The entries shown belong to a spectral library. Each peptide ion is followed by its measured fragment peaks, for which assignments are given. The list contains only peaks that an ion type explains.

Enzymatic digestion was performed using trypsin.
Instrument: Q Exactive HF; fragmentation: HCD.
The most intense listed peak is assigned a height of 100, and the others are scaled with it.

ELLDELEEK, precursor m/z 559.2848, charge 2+
129.102 20 y1-H2O+
130.086 13 y1-NH3+
147.112 24 y1+
201.122 7 int. LD-CO
215.139 89 a2+
225.124 16 b2-H2O+
229.118 22 int. LD
243.133 27 b2+
245.077 29 int. DE
258.144 31 y2-H2O+
276.155 36 y2+
338.208 9 b3-H2O+
340.152 8 int. LDE-H2O
358.161 27 int. LDE
387.186 26 y3-H2O+
405.200 13 y3+
453.235 8 b4-H2O+
487.205 9 int. DELE
518.283 29 y4+
629.313 10 y5-H2O+
647.323 39 y5+
744.338 9 y6-H2O+
762.352 100 y6+
875.436 58 y7+
Chance of being right: 0.99